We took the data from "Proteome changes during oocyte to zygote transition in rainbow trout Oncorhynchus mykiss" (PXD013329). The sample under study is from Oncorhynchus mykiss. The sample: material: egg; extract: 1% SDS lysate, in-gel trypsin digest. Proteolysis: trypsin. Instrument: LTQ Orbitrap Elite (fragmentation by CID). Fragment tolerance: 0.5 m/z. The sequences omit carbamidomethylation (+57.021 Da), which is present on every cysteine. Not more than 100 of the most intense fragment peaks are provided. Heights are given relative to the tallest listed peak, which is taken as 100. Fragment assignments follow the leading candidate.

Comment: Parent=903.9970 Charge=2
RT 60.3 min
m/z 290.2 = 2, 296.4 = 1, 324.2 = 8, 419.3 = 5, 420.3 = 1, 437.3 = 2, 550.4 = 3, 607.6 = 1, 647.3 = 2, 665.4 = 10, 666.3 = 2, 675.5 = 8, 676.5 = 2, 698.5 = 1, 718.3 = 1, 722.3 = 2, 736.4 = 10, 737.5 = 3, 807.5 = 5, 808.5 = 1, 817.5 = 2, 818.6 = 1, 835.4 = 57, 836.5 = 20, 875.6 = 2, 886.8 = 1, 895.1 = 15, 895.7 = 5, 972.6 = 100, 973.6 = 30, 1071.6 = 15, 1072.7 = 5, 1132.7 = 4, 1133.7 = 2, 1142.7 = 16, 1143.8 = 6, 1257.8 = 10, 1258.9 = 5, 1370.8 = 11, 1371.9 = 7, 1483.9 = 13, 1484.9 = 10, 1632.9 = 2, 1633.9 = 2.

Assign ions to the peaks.
324.2 b2; 419.3 b3-H2O; 437.3 b3; 550.4 b4; 647.3 b5-H2O; 665.4 b5; 666.3 b5 13C; 675.5 y7; 676.5 y7 13C; 736.4 b6; 737.5 b6 13C; 807.5 a7; 817.5 b7-H2O; 818.6 b7-H2O 13C; 835.4 b7; 836.5 b7 13C; 875.6 y9; 895.1 precursor-H2O²⁺; 895.7 precursor-NH3²⁺; 972.6 y10; 973.6 y10 13C; 1071.6 y11; 1072.7 y11 13C; 1132.7 b10; 1133.7 b10 13C; 1142.7 y12; 1143.8 y12 13C; 1257.8 y13; 1258.9 y13 13C; 1370.8 y14; 1371.9 y14 13C; 1483.9 y15; 1484.9 y15 13C; 1632.9 b16; 1633.9 b16 13C

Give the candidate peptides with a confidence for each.
HWILDAVPSIGSSVAVR
Certainty: 99%
Lower-ranked matches: none

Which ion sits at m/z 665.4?
For m/z 665.4, the assignment is b5: the first 5 residues (HWILD), charge 1+.

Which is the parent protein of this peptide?
Vitellogenin (vtg1, Q92093), residues 363 to 379 (not unique: other genes encoding it, 17).

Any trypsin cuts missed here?
No site was missed.

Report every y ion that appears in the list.
y7, y9, y10, y11, y12, y13, y14 and y15.